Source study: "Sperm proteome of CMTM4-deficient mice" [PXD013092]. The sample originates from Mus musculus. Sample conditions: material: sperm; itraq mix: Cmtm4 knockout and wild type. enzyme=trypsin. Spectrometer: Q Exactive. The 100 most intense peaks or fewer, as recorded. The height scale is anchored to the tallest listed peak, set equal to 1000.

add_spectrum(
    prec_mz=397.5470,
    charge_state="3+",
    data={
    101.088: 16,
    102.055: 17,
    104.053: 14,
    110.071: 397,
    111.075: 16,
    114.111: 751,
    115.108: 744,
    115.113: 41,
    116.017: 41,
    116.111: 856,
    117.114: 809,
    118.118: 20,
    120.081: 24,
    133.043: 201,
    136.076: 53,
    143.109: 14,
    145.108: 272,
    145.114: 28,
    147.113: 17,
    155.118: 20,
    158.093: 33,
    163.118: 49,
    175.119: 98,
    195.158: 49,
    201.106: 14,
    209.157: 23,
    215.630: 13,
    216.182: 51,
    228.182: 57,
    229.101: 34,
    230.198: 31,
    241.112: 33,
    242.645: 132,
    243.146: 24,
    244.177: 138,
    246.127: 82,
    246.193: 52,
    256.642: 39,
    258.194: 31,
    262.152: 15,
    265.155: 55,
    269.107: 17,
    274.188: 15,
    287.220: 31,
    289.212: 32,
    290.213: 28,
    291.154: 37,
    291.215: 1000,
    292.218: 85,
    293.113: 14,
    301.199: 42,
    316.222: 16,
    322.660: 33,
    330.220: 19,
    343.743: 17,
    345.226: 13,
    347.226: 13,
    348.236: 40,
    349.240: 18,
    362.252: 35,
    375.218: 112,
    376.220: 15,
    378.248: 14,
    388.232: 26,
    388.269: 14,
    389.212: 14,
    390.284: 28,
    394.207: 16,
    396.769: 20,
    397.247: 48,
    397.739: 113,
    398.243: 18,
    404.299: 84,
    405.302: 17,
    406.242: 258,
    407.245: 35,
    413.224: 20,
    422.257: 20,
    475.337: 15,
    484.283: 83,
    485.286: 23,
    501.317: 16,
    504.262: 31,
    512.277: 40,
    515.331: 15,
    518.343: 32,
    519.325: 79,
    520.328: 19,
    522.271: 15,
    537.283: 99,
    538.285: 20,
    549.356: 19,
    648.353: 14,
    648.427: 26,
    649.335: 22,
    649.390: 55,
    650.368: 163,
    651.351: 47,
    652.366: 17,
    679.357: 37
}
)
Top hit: (itraq4)-VMHC(cam)LDK(itraq4) (confident, 99%)
Molecular formula: C45[13C]6H87N13[15N]2O13S2
Error: +0.0 ppm
Share of listed intensity explained: 72%
Cleavages seen: 6 of 6
Neutral mass: 1189.619 Da
Order not shown by the fragments: none
Matched peaks:
m/z 104.053: M immonium
m/z 110.071: H immonium
m/z 111.075: H immonium 13C
m/z 114.111: tag reporter
m/z 115.108: tag reporter
m/z 115.113: tag reporter
m/z 116.111: tag reporter
m/z 117.114: tag reporter
m/z 118.118: tag reporter 13C
m/z 133.043: C(cam) immonium
m/z 145.108: intact tag
m/z 216.182: a1
m/z 241.112: MH-CO internal
m/z 244.177: b1
m/z 256.642: b3^2
m/z 269.107: MH internal
m/z 274.188: y1-NH3
m/z 291.215: y1
m/z 292.218: y1 13C
m/z 347.226: a2
m/z 375.218: b2
m/z 376.220: b2 13C
m/z 388.232: y2-H2O
m/z 389.212: y2-NH3
m/z 406.242: y2
m/z 407.245: y2 13C
m/z 484.283: a3
m/z 485.286: a3 13C
m/z 501.317: y3-H2O
m/z 512.277: b3
m/z 519.325: y3
m/z 520.328: y3 13C
m/z 679.357: y4